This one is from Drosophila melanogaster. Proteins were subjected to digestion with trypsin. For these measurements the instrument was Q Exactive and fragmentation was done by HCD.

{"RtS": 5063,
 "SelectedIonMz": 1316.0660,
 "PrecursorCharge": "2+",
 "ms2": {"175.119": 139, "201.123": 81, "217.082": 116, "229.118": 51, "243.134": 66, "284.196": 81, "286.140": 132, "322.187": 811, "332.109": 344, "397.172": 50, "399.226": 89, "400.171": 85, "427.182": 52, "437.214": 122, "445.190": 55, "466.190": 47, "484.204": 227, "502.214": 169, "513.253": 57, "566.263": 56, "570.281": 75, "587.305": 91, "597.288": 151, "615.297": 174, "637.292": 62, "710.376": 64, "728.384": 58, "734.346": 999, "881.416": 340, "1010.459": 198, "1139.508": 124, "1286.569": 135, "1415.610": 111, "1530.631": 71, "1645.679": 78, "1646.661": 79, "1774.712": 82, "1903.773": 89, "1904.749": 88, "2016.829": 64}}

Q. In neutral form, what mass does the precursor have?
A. Computed: 2630.117 Da. Method: (m/z − 1.00728) × 2.

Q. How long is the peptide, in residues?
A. The peptide is 22 residues long.

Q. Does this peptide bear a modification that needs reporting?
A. No modification to report.

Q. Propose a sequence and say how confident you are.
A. SEDLGLLEEDDEFEEFPAEDFR (0.99)

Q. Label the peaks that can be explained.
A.
m/z 175.119: y1
m/z 201.123: internal DL-CO
m/z 217.082: b2
m/z 229.118: internal DL
m/z 243.134: internal LE
m/z 284.196: internal LGL
m/z 286.140: internal DLG
m/z 322.187: y2
m/z 332.109: b3
m/z 399.226: internal DLGL
m/z 427.182: b4-H2O
m/z 437.214: y3
m/z 445.190: b4
m/z 484.204: b5-H2O
m/z 502.214: b5
m/z 566.263: y4
m/z 587.305: a6
m/z 597.288: b6-H2O
m/z 615.297: b6
m/z 637.292: y5
m/z 710.376: b7-H2O
m/z 728.384: b7
m/z 734.346: y6
m/z 881.416: y7
m/z 1010.459: y8
m/z 1139.508: y9
m/z 1286.569: y10
m/z 1415.610: y11
m/z 1530.631: y12
m/z 1645.679: y13
m/z 1774.712: y14
m/z 2016.829: y16